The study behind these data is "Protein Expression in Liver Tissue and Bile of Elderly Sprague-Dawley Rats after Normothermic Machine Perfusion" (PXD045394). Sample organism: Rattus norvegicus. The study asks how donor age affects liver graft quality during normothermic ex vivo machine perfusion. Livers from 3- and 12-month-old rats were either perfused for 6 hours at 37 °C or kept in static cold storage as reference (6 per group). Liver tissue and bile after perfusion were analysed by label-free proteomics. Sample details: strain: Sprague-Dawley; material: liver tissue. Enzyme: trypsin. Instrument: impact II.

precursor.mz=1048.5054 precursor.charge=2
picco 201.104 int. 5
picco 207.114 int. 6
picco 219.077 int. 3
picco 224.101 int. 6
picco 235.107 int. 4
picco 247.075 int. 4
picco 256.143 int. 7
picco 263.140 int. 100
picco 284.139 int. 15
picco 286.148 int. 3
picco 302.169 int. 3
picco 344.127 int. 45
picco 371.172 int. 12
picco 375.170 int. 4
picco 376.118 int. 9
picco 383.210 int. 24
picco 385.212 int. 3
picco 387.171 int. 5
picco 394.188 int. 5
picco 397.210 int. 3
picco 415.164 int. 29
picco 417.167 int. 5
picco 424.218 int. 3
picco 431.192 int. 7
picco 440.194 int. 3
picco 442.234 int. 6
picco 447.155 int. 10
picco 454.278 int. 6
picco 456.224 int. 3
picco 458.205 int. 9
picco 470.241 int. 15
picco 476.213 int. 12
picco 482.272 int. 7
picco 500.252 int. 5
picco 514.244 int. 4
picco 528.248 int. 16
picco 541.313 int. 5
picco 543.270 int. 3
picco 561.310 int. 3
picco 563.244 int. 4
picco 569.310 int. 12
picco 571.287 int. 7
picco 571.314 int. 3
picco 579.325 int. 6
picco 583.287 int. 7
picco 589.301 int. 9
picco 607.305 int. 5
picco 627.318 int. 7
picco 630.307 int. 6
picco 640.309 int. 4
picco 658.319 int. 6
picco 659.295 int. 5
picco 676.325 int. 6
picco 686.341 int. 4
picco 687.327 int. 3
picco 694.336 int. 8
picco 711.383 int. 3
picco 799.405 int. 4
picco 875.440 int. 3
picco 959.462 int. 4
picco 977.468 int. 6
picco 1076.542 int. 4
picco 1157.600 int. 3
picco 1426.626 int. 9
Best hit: SFGTTISPWVVPMDALMPF [0.85]
Modified residues: none
Explained intensity: 56%
Protein: Fumarylacetoacetase (Fah, P25093)
Taxon: Rattus norvegicus
Residues the ladder does not order: S1-F2, G3-I6, P8-W9, V11-M17, P18-F19
Peaks accounted for: 207.11 = a2 | 235.11 = b2 | 263.14 = y2 | 302.17 = internal-TIS | 344.13 = internal-PMD | 371.17 = internal-SPW | 375.17 = b4-H2O | 415.16 = internal-PMDA | 431.19 = internal-MDAL | 470.24 = internal-SPWV | 476.21 = b5-H2O | 482.27 = internal-PWVV | 528.25 = internal-PMDAL | 579.33 = internal-PWVVP | 589.30 = b6-H2O | 607.31 = b6 | 676.33 = b7-H2O | 694.34 = b7 | 959.46 = b9-H2O | 977.47 = b9 | 1076.54 = b10 | 1157.60 = b11-H2O